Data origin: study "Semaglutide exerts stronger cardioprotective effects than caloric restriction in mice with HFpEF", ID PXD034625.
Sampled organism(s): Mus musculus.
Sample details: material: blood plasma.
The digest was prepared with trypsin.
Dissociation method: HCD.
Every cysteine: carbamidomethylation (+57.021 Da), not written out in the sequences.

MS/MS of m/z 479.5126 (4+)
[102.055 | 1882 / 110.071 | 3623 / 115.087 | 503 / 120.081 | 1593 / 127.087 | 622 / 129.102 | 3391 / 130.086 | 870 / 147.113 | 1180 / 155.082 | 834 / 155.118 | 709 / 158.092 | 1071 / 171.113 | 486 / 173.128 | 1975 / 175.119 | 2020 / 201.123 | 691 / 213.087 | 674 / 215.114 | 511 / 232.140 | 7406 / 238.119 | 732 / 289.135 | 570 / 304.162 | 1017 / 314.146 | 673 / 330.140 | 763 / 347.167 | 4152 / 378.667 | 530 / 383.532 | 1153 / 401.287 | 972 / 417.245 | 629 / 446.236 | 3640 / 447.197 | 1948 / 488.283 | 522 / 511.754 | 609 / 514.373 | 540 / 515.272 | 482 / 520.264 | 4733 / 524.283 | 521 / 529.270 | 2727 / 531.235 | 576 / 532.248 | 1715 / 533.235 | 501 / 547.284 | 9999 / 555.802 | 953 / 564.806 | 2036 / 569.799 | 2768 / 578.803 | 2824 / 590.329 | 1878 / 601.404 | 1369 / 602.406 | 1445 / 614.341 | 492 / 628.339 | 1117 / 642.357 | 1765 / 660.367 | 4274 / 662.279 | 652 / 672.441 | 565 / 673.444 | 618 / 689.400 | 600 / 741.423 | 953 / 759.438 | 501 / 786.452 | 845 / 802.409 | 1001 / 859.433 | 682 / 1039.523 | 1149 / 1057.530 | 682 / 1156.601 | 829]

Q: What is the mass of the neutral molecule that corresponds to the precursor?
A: A neutral mass of 1914.021 Da follows from (m/z − 1.00728) × 4.

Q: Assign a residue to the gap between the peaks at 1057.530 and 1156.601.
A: The gap equals 99.071 and corresponds to valine (V), which has a residue mass of 99.068.

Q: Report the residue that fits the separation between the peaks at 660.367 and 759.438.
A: The two peaks differ by 99.071; this matches valine (V), residue mass 99.068.

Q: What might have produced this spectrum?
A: KFKDAPDGPTVVLTVDGR (confident, 99%)

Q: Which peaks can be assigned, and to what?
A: {"immonium F": 120.081, "internal-GP-CO": 127.087, "internal-GP": 155.082, "y1-NH3": 158.092, "internal-TV-CO": 173.128, "y1": 175.119, "internal-TV": 201.123, "internal-PD": 213.087, "y2-NH3": 215.114, "y2": 232.140, "y3-NH3": 330.140, "y3": 347.167, "y4": 446.236, "b10-H2O²⁺": 520.264, "b10²⁺": 529.270, "y5": 547.284, "b11-H2O²⁺": 569.799, "b11²⁺": 578.803, "b5": 590.329, "b12²⁺": 628.339, "y6-H2O": 642.357, "y6": 660.367, "y7-H2O": 741.423, "y7": 759.438, "b7": 802.409, "b8": 859.433, "b10-H2O": 1039.523, "b10": 1057.530, "b11": 1156.601}

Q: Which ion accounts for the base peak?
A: The annotation at m/z 547.284 is y5, which stands for the last 5 residues (TVDGR), charge 1+.

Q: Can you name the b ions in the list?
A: b5, b7, b8, b10, b11 and b12.

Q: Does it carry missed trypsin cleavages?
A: 2, after K1 and K3.

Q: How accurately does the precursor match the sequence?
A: From the calculated m/z, 479.5125, an error of +0.1 ppm follows.